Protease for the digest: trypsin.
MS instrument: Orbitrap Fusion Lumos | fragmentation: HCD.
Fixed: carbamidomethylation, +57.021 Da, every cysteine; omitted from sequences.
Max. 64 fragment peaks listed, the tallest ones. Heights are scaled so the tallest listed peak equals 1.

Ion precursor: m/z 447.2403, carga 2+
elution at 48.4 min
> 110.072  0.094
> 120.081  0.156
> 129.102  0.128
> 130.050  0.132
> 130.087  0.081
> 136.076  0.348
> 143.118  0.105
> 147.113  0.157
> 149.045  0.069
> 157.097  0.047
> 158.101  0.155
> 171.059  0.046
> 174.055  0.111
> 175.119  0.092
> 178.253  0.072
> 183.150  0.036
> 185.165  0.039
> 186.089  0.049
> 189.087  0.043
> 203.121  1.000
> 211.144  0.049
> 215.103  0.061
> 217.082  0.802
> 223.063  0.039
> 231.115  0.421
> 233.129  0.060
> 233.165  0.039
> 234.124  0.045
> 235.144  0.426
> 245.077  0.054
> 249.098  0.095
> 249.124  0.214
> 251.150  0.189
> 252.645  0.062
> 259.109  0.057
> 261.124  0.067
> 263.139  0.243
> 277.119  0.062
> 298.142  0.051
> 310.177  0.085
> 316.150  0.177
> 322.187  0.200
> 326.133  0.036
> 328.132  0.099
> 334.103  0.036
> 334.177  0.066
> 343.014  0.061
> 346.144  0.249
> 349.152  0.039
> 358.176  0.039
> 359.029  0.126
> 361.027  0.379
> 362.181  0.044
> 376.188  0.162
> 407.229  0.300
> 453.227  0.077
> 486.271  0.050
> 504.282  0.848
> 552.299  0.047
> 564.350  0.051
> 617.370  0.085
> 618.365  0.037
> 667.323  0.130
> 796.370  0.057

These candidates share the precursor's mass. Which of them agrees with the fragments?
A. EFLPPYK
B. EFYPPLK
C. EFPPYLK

EFLPPYK, labeled A. In terms of matched b and y ions, the counts are 7 for A, 3 for B and 3 for C.

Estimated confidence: very high
Explained peaks:
| m/z | ion |
|---|---|
| 147.113 | y1 |
| 310.177 | y2 |
| 407.229 | y3 |
| 504.282 | y4 |
| 252.645 | y4^2 |
| 617.370 | y5 |
| 277.119 | b2 |
| 129.102 | y1-H2O |
| 130.087 | y1-NH3 |
| 486.271 | y4-H2O |
| 259.109 | b2-H2O |
| 249.124 | a2 |
| 358.176 | int(PPY) |
| 120.081 | imm F |
| 136.076 | imm Y |